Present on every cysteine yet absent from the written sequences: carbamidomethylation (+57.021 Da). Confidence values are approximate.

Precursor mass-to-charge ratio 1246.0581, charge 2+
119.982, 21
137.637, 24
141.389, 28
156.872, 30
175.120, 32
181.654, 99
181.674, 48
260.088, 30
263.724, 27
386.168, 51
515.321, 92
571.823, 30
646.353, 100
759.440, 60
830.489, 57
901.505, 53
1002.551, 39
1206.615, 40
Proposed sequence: SDGAYADASNQDM(+15.99)FTAALSGLVDR
P(correct): 90%
Molecular formula: C103H159N29O41S | Monoisotopic mass: 2490.0969 Da | Error: +1.9 ppm | Matched intensity: 43% | Bond coverage: 7 of 23 | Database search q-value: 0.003 | Protein match: Probable acetyl-CoA acyltransferase FadA2 (3-ketoacyl-CoA thiolase) (Beta-ketothiolase) (fadA2, O86361) | Taxon: Mycobacterium tuberculosis
Annotated peaks:
175.12: y1
260.09: b3
646.35: y6
759.44: y7
830.49: y8
901.51: y9
1002.55: y10

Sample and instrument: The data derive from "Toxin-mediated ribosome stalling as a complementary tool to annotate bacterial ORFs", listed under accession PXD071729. Derived from Mycobacterium tuberculosis H37Rv. The digest was prepared with trypsin. Instrument used: Orbitrap Eclipse.